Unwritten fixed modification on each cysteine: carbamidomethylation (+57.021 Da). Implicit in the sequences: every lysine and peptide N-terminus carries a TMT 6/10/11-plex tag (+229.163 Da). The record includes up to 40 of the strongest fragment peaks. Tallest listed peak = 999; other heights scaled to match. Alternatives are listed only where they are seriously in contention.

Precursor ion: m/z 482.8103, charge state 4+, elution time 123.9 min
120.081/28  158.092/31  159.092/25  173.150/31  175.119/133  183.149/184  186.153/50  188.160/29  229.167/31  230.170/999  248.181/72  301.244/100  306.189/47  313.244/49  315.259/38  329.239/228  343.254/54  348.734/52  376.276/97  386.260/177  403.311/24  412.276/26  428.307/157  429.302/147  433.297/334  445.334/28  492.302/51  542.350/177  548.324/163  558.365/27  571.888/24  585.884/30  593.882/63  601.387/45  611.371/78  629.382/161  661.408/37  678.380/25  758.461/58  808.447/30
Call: VVNSLAKPIDGK (prob. 99%)
Error: +2.4 ppm | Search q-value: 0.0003 | From protein: ATP synthase subunit alpha, chloroplastic (atpA, Q4G397) | Residues: 108-119 | Taxon: Emiliania huxleyi
Identified fragments:
230.170	whole tag
301.244	a1
329.239	b1
376.276	y1
428.307	b2
429.302	internal AK
433.297	y2
542.350	b3
548.324	y3
558.365	y6(2+)
585.884	b7(2+)
593.882	y7(2+)
601.387	a4
611.371	b4-18
629.382	b4
661.408	y4
758.461	y5

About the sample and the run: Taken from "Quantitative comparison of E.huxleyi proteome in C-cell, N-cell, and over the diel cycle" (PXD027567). The specimen is from Emiliania huxleyi. The sample was digested using trypsin. Instrument used: Q Exactive HF. Fragmentation used: HCD.